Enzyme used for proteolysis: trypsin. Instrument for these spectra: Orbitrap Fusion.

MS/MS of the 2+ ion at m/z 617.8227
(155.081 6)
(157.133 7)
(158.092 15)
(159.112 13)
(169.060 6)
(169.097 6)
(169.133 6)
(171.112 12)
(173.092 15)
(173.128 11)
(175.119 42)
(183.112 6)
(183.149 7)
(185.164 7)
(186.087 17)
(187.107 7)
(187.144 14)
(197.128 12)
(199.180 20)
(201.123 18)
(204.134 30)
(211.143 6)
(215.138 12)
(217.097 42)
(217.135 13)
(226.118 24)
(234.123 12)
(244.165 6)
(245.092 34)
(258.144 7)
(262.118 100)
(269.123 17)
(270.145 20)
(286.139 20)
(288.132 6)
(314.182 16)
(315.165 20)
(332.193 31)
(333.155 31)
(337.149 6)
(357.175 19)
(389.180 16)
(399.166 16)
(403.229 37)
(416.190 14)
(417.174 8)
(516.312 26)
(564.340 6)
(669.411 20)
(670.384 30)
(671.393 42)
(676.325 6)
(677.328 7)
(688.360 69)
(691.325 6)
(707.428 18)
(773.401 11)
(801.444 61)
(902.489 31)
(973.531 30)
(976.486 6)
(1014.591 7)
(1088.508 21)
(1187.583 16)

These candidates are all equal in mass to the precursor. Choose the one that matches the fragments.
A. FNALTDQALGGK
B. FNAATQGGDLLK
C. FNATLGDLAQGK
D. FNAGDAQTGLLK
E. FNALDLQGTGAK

C

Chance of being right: 0.99
Interpreted peaks: y2 = 204.13 | y3 = 332.19 | y4 = 403.23 | y5 = 516.31 | y7 = 688.36 | y8 = 801.44 | y9 = 902.49 | y10 = 973.53 | b2 = 262.12 | b3 = 333.16 | y2-NH3 = 187.11 | y3-H2O = 314.18 | y3-NH3 = 315.17 | b2-NH3 = 245.09 | b4-H2O = 416.19 | b4-NH3 = 417.17 | a2 = 234.12 | int. AT-H2O = 155.08 | int. NA-CO = 158.09 | int. LG = 171.11 | int. AT = 173.09 | int. NA = 186.09 | int. TL-CO = 187.14 | int. TL-H2O = 197.13 | int. TL = 215.14 | int. LGD = 286.14 | int. GDLA = 357.18